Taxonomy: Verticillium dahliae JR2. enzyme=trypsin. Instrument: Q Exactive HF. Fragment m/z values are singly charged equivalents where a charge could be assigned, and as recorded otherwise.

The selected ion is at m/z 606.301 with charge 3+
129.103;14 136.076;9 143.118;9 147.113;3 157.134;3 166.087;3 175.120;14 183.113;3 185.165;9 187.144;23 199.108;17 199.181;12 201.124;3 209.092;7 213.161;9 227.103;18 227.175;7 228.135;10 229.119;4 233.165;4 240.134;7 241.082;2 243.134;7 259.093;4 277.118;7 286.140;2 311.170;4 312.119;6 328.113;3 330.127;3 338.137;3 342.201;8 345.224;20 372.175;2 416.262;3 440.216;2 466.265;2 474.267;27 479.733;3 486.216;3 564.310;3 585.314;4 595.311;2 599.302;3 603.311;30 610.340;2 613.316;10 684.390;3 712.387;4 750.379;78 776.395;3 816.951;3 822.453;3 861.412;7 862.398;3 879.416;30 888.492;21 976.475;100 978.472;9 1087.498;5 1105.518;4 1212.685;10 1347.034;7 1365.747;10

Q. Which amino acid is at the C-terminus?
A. Arginine, written R.

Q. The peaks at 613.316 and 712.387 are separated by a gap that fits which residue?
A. The distance between the peaks is 99.071, which fits the residue mass of valine (V), 99.068.

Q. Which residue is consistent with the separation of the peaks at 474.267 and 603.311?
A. With a residue mass of 129.043, glutamate (E) matches the gap of 129.044.

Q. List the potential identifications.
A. LLEEAGVEPEFEEGIR, confident, 99%

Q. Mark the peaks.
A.
y1 175.120
internal EP-CO 199.108
a2 199.181
internal VE-CO 201.124
internal EP-H2O 209.092
internal EP 227.103
b2 227.175
internal AGV 228.135
internal VE 229.119
internal EE-H2O 241.082
internal LE 243.134
internal EE 259.093
internal EF 277.118
internal GVE 286.140
internal EEA-H2O 312.119
internal EEA 330.127
y3 345.224
internal LEE 372.175
y7 2+ 440.216
y4 474.267
y8-H2O 2+ 479.733
b6-H2O 595.311
y5 603.311
b6 613.316
a7 684.390
b7 712.387
y6 750.379
y7-H2O 861.412
y7-NH3 862.398
y7 879.416
y8 976.475
y9-H2O 1087.498
y9 1105.518

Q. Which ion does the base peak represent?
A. At m/z 976.475: y8, corresponding to the last 8 residues (PEFEEGIR), charge 1+.

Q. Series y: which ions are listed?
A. y1, y3, y4, y5, y6, y7, y8 and y9.